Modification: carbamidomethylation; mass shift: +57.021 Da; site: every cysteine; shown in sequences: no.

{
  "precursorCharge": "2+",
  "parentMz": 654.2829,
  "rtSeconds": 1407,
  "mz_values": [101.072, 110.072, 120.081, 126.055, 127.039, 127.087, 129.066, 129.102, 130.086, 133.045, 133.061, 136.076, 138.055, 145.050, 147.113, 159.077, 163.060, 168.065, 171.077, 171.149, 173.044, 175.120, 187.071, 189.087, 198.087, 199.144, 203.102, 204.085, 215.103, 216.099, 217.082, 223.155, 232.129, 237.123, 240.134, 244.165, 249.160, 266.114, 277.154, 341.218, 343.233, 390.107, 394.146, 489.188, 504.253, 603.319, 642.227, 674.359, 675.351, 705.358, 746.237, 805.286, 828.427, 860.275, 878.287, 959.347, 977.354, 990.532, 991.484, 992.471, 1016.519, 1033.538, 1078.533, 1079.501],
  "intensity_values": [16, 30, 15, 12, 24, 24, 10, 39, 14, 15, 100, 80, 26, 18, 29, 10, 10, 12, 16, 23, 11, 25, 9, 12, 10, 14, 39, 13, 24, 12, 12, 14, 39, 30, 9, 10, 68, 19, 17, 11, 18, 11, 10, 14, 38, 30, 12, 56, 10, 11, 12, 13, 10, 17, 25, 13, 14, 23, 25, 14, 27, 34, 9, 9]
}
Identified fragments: 133.06 y1 +N, 232.13 y2 +V, 216.10 b2 +QS, 489.19 b5 +SGE, 878.29 b8 +NCD, 977.35 b9 +V, 215.10 y2-NH3, 198.09 b2-H2O, 746.24 b7-NH3, 860.28 b8-H2O, 959.35 b9-H2O, 101.07 a1, 390.11 internal-NCD
Best hit: QSSGENCDVVVN
Match confidence: almost certain
Alternatives: n/a
Bonds covered: 6 of 11 | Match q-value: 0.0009 | Source protein: Polymeric immunoglobulin receptor (PIGR, P01833) | Location: 273-284

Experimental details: Sample origin: Homo sapiens. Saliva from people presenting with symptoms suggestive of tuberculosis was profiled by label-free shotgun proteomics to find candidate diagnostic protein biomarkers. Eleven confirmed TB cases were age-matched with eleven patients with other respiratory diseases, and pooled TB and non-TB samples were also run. Sample details: material: saliva. Protease used: trypsin. The peptide ions were fragmented by HCD; the mass spectrometer was Q Exactive.